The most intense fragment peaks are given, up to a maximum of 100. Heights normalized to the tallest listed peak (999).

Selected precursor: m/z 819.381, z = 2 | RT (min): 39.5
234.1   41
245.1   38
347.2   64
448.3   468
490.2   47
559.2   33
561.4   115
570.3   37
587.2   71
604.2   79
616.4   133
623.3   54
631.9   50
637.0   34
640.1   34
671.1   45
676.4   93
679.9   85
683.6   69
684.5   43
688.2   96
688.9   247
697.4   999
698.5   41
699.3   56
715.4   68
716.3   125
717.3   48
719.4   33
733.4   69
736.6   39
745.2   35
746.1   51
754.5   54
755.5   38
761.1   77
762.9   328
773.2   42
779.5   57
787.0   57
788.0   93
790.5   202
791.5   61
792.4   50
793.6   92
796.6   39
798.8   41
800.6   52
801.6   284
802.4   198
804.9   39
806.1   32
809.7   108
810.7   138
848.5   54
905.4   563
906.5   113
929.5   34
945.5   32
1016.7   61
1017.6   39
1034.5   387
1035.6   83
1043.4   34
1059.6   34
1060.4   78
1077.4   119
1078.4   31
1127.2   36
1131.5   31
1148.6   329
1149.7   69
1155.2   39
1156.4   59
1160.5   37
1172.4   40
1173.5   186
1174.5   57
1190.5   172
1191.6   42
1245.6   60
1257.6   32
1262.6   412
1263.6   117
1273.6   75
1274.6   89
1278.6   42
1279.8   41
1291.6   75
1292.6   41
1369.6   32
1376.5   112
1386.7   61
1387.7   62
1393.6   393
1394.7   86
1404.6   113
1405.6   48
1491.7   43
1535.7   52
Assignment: IMMNNEDNDITLSK (firm, 99%)
Mods: none
Calculated monoisotopic mass: 1636.7437 Da
Share of listed intensity explained: 67%
Backbone bonds with an ion: 13 of 13
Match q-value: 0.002
Precursor neutral mass: 1636.747 Da
Residues whose order the peaks leave open: none
Explained peaks: 697.4 -> y12++, 905.4 -> y8, 448.3 -> y4, 1262.6 -> y11, 1393.6 -> y12, 1034.5 -> y9, 1148.6 -> y10, 762.9 -> y13++, 790.5 -> y7, 1173.5 -> b10-NH3, 1190.5 -> b10, 810.7 -> precursor-H2O++, 716.3 -> b6-NH3, 1077.4 -> b9, 1263.6 -> y11 isotope, 561.4 -> y5, 1404.6 -> b12, 906.5 -> y8 isotope, 676.4 -> y6, 1274.6 -> b11-NH3, 1394.7 -> y12 isotope, 1035.6 -> y9 isotope, 604.2 -> b5, 1060.4 -> b9-NH3, 1291.6 -> b11, 587.2 -> b5-NH3, 733.4 -> b6, 1149.7 -> y10 isotope, 715.4 -> b6-H2O, 347.2 -> y3, 791.5 -> y7 isotope, 1386.7 -> b12-H2O, 1245.6 -> y11-NH3, 1174.5 -> b10-NH3 isotope, 848.5 -> b7, 631.9 -> y11++, 1405.6 -> b12 isotope, 717.3 -> b6-NH3 isotope, 490.2 -> b4, 1491.7 -> b13, 1191.6 -> b10 isotope, 1292.6 -> b11 isotope, 234.1 -> y2, 1172.4 -> b10-H2O, 245.1 -> b2, 1131.5 -> y10-NH3, 1078.4 -> b9 isotope

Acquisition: Conditions of this sample: run type: fraction series; organism: Methanosaeta and Candidatus Velamenicoccus archaeovorus (enrichment culture); material: cells; medium: methanogenic medium with limonene as carbon source; fraction: gel slice 10. The digest was prepared with trypsin. Instrument: LTQ Orbitrap Velos; fragmentation: CID. The fragment scans are low resolution (about ±0.5 m/z).